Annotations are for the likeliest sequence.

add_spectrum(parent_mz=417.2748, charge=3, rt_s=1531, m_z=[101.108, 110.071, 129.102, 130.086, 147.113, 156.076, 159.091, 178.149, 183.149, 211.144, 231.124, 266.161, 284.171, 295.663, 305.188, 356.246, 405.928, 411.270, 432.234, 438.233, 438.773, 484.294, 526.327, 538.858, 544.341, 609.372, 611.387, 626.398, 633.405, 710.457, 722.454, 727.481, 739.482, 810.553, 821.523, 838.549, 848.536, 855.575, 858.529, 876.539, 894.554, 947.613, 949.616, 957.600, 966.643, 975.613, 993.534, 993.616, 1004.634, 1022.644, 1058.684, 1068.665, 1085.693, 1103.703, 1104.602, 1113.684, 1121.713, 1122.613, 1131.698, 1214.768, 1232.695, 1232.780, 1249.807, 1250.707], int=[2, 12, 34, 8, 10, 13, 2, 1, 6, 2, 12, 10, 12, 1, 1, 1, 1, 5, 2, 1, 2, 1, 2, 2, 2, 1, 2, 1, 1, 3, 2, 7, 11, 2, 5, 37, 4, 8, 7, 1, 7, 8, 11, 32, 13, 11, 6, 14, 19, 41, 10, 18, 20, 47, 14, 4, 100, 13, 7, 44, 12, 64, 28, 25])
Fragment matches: 147.113 y1 +K, 284.171 y2 +H, 1022.644 y8, 1121.713 y9 +V, 626.398 b5, 739.482 b6 +L, 838.549 b7 +V, 966.643 b8 +K, 1103.703 b9 +H, 129.102 y1-H2O, 130.086 y1-NH3, 266.161 y2-H2O, 1004.634 y8-H2O, 211.144 b2-NH3, 609.372 b5-NH3, 305.188 b5-NH3++, 722.454 b6-NH3, 821.523 b7-NH3, 949.616 b8-NH3, 1085.693 b9-H2O, 101.108 a1, 810.553 a7, 411.270 prec-H2O+++, 1249.807 prec, 110.071 imm H
Potential peptides:
1) KVLRELVKHK, high, 99%
Modifications: none | Molecular formula: C57H104N18O13 | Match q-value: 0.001 | Protein: Serine/threonine-protein kinase RIO2 (RIOK2, Q9BVS4) | Location: 51-60 | Measured neutral mass: 1248.803 Da

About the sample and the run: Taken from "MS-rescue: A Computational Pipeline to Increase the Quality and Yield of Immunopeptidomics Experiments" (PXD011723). The sample under study is from Homo sapiens. Data were acquired on peptides that had not been treated with a protease. What were the spectra measured on? Orbitrap Fusion Lumos.